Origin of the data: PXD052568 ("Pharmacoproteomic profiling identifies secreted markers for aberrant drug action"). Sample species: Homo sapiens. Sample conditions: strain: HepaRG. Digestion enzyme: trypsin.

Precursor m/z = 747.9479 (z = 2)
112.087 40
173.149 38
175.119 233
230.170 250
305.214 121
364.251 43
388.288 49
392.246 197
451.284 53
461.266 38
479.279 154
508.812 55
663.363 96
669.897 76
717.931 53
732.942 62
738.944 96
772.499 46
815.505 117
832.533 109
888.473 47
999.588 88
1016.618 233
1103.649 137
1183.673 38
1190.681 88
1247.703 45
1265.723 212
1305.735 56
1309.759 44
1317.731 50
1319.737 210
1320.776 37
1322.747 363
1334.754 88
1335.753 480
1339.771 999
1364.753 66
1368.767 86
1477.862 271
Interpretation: [+304.2071]-SSPSPQK[+304.2071]R
Estimated confidence: near certain, 99%
Lower-ranked matches: nothing close
Elemental formula: C52[13C]14H113N15[15N]4O19; Precursor mass error: +0.1 ppm; Explained intensity: 34%; Bond coverage: 5 of 7; Protein: AP-3 complex subunit delta-1 (AP3D1, O14617); Residues: 685-692; Precursor neutral mass: 1493.881 Da; Residues the ladder does not order: P3-S4, P5-Q6
Ion assignments:
112.087: Imm-R-NH3
175.119: y1
305.214: whole tag
364.251: a1
392.246: b1
451.284: a2
461.266: b2-H2O
479.279: b2
508.812: y6 2+
663.363: b4
738.944: parent-H2O 2+
815.505: y4-NH3
832.533: y4
888.473: b6
999.588: y6-NH3
1016.618: y6
1103.649: y7
1320.776: b7